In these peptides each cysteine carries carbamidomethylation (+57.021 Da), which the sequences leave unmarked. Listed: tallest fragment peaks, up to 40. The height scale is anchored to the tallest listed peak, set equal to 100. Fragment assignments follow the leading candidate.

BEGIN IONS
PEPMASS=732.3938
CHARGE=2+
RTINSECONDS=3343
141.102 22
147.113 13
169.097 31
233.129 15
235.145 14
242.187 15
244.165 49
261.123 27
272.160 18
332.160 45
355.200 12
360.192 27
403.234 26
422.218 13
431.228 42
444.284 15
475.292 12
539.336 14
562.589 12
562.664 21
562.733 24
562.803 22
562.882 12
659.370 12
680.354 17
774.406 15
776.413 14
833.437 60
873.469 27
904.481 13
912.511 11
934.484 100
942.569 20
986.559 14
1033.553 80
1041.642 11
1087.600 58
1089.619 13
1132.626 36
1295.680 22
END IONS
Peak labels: 141.102 a2 | 147.113 y1 | 169.097 b2 | 233.129 int. PY-CO | 261.123 int. PY | 332.160 b3 | 360.192 int. PYV | 403.234 a4 | 431.228 b4 | 475.292 y4 | 776.413 y7 | 833.437 y8 | 934.484 y9 | 1033.553 y10 | 1132.626 y11 | 1295.680 y12
Peptide: APYVVTGSVDQTVK
How sure: secure, 99%
PTMs: none; Formula: C65H106N16O22; Theoretical neutral mass: 1462.7668 Da; Precursor mass error: +4.3 ppm; Share of listed intensity explained: 56%; Bonds covered: 8 of 13; Source protein: Platelet-activating factor acetylhydrolase IB subunit beta (PAFAH1B1, P43034); Position in protein: 392-405; Organism: Homo sapiens; Order taken from the database: A1-P2, S8-D10, Q11-V13

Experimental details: The sample material stems from Homo sapiens. Sample details: strain: NB4; material: cells; medium: RPMI-1640; method: label-free nanoLC-MS/MS, Q Exactive, Top10 HCD. MS/MS fragmentation: HCD.